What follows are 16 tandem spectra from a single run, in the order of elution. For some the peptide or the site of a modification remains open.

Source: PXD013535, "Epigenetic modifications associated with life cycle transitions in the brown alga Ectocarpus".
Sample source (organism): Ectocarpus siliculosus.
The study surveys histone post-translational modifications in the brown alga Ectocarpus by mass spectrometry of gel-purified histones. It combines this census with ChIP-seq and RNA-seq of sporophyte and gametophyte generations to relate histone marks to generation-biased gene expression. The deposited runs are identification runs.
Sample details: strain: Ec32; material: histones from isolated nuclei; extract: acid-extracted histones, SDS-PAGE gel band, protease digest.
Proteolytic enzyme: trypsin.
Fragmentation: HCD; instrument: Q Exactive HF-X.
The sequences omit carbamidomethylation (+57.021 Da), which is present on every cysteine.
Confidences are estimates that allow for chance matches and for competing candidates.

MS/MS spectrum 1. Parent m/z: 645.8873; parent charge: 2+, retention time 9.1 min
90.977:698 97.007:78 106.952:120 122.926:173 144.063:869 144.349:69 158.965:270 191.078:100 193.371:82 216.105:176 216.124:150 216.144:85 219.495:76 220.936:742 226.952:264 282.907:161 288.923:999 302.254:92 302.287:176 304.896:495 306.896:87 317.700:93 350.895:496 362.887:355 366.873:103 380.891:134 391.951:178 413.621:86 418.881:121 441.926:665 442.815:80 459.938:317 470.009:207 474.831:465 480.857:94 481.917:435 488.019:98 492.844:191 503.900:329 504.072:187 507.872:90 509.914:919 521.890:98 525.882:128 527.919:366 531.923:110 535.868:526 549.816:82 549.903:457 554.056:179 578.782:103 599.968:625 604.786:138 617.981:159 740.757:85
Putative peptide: none found

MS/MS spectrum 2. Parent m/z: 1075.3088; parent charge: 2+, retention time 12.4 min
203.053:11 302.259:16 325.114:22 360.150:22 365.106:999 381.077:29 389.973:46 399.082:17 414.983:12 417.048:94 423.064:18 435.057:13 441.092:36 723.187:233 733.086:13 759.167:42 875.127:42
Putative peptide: unknown

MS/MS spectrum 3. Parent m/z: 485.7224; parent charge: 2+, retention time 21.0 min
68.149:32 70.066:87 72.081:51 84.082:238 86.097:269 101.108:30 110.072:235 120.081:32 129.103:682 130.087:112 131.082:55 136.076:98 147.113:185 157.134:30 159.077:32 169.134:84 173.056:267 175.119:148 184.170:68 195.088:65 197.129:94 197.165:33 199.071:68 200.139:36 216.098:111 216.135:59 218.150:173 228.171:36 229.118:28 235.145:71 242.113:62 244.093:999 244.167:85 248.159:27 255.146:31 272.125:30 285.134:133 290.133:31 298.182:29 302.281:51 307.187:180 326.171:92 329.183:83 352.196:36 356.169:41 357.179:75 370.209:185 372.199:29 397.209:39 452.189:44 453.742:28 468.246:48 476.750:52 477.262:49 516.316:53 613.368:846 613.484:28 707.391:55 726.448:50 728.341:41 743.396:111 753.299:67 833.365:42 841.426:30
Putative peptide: HGGAEWDAK
Posterior probability: 85%
Close rivals: -
Protein match: Acyl-CoA dehydrogenase (Esi_0223_0017, D7FRX3)
What each peak is:
imm K-NH3: 84.08
imm K: 101.11
imm H: 110.07
y1-H2O: 129.10
y1-NH3: 130.09
y1: 147.11
b2: 195.09
y2-H2O: 200.14
y2: 218.15
b5: 452.19
b7: 753.30

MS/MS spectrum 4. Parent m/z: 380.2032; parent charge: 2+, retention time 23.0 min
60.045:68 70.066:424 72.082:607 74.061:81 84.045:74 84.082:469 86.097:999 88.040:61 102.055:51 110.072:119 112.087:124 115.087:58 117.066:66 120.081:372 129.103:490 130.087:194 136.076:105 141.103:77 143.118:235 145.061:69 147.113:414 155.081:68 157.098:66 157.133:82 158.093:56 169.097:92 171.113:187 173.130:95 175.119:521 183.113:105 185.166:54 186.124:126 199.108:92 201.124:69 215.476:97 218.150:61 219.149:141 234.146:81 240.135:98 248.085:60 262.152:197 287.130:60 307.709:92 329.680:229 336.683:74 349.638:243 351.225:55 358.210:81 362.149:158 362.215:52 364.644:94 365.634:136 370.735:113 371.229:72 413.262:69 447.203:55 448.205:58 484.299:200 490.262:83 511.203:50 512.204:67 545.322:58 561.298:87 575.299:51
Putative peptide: TPGELSR
Posterior probability: 30%
Close rivals: TPAIDSR - 30%
What each peak is for the first candidate:
imm S: 60.05
imm P: 70.07
a1: 74.06
imm E-H2O: 84.05
imm L/I: 86.10
imm E: 102.06
imm R-NH3: 112.09
y1-NH3: 158.09
a2: 171.11
y1: 175.12
b2: 199.11
y2: 262.15
y6 2+: 329.68
y3-NH3: 358.21
y5: 561.30

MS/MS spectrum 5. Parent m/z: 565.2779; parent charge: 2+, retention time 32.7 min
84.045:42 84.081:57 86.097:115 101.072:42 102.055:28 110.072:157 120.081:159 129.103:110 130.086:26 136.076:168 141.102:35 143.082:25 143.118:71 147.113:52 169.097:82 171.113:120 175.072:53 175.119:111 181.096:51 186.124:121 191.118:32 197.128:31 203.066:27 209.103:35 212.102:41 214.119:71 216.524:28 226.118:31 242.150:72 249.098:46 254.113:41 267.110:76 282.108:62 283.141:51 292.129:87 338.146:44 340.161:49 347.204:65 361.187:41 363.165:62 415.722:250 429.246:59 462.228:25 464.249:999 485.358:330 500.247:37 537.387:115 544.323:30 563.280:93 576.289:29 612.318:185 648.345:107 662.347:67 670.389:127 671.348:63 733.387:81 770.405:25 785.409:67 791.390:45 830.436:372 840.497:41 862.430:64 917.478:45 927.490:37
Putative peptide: DSPPAVTDATR
Posterior probability: 99%
Close rivals: -
What each peak is:
a2: 175.07
y1: 175.12
b2: 203.07
b3-H2O: 282.11
y3: 347.20
y8 2+: 415.72
y4: 462.23
y9 2+: 464.25
y5: 563.28
y6: 662.35
y7: 733.39
y8: 830.44
y9: 927.49

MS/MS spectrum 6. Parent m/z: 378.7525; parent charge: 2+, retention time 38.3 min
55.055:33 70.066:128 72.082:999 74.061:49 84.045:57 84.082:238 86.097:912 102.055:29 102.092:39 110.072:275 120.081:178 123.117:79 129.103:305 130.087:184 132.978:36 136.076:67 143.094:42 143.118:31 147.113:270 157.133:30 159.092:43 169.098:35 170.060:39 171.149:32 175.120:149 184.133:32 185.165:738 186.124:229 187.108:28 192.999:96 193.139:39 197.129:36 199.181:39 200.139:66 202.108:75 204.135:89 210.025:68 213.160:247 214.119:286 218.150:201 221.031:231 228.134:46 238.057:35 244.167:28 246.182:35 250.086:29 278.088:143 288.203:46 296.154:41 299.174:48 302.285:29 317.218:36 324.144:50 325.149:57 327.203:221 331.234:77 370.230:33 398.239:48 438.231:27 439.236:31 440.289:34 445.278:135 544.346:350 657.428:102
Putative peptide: VLVNIAK
Posterior probability: 95%
Close rivals: -
Protein match: CCT-beta (Esi_0023_0162, D8LJ06)
What each peak is:
imm V: 72.08
imm K-NH3: 84.08
imm L/I: 86.10
y1-H2O: 129.10
y1-NH3: 130.09
y1: 147.11
a2: 185.17
VN-CO internal: 186.12
y2-H2O: 200.14
b2: 213.16
VN internal: 214.12
y2: 218.15
NI internal: 228.13
NIA internal: 299.17
LVN internal: 327.20
y3: 331.23
VNIA internal: 398.24
LVNI internal: 440.29
y4: 445.28
y5: 544.35
y6: 657.43

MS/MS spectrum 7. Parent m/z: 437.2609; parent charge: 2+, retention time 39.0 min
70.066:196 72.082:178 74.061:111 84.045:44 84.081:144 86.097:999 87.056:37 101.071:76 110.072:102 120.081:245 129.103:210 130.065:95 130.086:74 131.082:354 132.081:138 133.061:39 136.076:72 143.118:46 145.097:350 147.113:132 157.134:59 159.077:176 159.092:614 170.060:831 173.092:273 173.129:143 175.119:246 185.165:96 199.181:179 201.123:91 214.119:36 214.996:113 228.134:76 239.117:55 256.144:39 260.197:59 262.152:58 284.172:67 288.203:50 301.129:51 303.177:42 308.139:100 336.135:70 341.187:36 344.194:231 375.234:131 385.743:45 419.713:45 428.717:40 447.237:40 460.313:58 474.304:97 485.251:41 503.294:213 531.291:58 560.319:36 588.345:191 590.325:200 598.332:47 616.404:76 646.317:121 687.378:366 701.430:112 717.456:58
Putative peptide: TALNVISR
Posterior probability: 95%
Close rivals: -
Protein match: Nicotinate-nucleotide pyrophosphorylase [carboxylating] (Esi_0021_0093, D7FR60)
What each peak is:
imm V: 72.08
a1: 74.06
imm L/I: 86.10
imm N: 87.06
a2: 145.10
b2: 173.09
y1: 175.12
y2: 262.15
y3: 375.23
y4: 474.30
y5: 588.35
y6: 701.43

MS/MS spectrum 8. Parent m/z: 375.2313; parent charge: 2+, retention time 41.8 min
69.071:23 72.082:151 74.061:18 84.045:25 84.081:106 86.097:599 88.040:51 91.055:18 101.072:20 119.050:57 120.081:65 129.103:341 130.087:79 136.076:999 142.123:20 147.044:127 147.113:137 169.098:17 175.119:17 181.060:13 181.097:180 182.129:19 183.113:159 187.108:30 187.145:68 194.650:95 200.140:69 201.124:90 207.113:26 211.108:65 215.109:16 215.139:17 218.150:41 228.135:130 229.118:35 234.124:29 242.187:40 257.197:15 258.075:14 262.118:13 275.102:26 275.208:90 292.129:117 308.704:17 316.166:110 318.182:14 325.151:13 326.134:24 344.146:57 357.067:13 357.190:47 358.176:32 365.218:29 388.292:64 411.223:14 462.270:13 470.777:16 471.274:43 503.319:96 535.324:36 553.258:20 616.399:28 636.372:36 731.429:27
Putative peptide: ITGIFAK
Posterior probability: 80%
Close rivals: -
What each peak is:
imm T: 74.06
imm K-NH3: 84.08
imm L/I: 86.10
imm F: 120.08
y1-H2O: 129.10
y1-NH3: 130.09
y1: 147.11
a2: 187.15
y2-H2O: 200.14
y2-NH3: 201.12
b2: 215.14
y2: 218.15
GIF internal: 318.18
y3: 365.22
y5: 535.32
y6: 636.37

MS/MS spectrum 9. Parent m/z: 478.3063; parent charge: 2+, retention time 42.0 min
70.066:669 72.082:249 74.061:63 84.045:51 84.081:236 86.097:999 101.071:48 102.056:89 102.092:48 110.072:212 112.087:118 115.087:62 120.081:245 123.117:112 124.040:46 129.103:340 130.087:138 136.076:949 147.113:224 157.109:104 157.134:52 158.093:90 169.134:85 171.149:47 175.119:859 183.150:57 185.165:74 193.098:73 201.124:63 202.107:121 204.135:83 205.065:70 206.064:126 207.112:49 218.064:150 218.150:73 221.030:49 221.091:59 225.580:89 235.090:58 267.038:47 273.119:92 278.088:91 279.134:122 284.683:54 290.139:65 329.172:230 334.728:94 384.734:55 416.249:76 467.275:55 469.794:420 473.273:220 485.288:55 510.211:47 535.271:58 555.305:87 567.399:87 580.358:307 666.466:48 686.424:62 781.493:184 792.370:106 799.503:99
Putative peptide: RLALLVDR
Posterior probability: 80%
Close rivals: -
What each peak is:
imm V: 72.08
imm L/I: 86.10
imm R-NH3: 112.09
y1-H2O: 157.11
y1-NH3: 158.09
y1: 175.12
y2-NH3: 273.12
p-NH3 2+: 469.79
b5: 567.40
b6: 666.47
y6: 686.42
b7: 781.49
y7: 799.50

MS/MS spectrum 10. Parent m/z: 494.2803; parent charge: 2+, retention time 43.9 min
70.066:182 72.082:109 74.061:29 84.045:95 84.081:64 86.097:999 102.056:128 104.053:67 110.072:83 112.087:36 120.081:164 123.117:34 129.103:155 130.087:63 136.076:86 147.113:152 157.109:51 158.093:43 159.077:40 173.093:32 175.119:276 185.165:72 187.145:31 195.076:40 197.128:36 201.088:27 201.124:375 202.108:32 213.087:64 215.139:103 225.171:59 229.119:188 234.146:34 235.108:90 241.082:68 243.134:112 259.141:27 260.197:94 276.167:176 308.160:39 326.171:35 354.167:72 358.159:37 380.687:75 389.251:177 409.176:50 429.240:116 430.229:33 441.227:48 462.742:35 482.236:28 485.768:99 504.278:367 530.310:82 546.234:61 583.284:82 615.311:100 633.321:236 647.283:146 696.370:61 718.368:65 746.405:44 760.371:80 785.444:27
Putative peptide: RLPYPWR
Posterior probability: 50%
Close rivals: -
What each peak is:
imm P: 70.07
imm L/I: 86.10
imm R-NH3: 112.09
imm Y: 136.08
y1-H2O: 157.11
y1-NH3: 158.09
y1: 175.12
y3-NH3: 441.23
p-NH3 2+: 485.77
b4: 530.31
y5: 718.37

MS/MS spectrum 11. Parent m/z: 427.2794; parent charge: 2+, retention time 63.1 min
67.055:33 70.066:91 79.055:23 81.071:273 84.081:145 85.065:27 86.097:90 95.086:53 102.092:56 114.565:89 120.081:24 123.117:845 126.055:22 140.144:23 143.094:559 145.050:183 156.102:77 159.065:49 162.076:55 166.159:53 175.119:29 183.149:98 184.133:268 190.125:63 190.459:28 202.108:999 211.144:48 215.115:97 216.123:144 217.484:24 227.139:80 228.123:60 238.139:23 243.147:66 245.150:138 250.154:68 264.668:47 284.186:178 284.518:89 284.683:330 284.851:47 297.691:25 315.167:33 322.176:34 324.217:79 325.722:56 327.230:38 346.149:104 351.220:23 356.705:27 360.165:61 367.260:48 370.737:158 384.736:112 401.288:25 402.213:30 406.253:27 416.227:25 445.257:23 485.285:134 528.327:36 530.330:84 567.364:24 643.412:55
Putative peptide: LPLEILR
Posterior probability: 70%
Close rivals: -
What each peak is:
imm P: 70.07
imm L/I: 86.10
y1: 175.12
a2: 183.15
b2: 211.14
y6 2+: 370.74
y3: 401.29
y4: 530.33
y5: 643.41

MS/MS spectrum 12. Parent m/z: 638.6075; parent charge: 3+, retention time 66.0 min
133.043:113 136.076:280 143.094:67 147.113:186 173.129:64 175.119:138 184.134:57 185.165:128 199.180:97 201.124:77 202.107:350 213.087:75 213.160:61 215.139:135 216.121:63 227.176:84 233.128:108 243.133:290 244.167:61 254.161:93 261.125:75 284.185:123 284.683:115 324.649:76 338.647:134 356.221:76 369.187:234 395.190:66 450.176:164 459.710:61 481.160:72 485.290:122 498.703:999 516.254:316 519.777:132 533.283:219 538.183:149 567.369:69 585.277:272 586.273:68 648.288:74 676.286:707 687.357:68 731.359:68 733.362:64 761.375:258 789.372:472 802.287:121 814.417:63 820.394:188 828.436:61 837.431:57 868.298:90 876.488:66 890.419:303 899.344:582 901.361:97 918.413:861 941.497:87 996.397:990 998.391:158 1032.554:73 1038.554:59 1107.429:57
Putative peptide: none found
Part of the spectrum fits: LEIVSAELGGMR/2 at m/z 637.84, with y1 175.12, b2 243.13, b3 356.22, y5 533.28, y7 733.36, y8 820.39, y10 1032.55

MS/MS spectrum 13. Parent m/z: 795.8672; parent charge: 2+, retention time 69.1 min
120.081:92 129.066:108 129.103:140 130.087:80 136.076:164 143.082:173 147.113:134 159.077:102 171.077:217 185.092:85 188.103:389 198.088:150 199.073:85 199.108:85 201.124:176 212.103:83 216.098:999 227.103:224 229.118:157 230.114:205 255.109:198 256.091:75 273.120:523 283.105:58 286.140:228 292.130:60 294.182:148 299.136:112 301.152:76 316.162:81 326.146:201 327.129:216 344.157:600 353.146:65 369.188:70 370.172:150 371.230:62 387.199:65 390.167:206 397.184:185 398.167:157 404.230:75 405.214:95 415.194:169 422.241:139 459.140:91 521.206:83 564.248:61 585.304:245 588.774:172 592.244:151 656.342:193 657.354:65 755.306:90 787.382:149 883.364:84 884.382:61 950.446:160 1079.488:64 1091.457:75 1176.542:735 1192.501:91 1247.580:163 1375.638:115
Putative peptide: no peptide assigned

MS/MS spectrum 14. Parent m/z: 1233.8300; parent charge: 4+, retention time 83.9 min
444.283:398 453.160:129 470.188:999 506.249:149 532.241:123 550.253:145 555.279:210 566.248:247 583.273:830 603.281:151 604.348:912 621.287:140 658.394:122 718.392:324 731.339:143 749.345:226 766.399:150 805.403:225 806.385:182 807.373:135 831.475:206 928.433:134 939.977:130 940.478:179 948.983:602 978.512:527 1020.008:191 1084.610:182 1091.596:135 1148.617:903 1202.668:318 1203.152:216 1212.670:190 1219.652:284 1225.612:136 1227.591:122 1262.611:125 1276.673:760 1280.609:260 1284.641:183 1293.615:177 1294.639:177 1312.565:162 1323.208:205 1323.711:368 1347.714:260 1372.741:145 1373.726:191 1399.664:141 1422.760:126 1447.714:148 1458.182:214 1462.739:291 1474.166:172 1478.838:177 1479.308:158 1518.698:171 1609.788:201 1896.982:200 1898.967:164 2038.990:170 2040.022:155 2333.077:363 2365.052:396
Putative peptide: unassigned

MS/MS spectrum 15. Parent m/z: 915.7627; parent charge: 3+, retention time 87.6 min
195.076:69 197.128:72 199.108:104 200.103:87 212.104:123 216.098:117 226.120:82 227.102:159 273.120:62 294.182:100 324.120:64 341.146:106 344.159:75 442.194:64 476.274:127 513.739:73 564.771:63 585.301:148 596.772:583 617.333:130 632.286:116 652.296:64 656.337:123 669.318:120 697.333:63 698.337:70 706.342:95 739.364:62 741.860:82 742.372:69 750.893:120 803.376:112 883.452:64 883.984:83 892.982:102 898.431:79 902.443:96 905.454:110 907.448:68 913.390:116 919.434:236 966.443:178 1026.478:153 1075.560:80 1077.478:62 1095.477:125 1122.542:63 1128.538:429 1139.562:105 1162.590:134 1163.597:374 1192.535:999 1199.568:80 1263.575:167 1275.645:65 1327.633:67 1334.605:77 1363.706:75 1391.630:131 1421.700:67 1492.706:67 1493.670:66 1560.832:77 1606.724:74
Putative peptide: no peptide assigned

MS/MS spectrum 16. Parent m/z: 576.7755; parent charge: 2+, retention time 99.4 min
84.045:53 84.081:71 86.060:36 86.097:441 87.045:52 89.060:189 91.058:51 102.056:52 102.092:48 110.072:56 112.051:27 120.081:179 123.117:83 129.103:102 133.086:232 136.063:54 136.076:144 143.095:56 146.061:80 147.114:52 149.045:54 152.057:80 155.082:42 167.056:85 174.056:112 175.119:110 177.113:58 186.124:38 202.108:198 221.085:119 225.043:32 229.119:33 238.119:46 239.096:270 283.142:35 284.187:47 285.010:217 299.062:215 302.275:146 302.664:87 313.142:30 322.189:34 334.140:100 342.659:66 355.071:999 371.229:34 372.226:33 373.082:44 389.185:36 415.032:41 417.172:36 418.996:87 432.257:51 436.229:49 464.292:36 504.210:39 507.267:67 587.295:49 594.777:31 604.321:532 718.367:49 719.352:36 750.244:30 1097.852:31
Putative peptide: no reliable match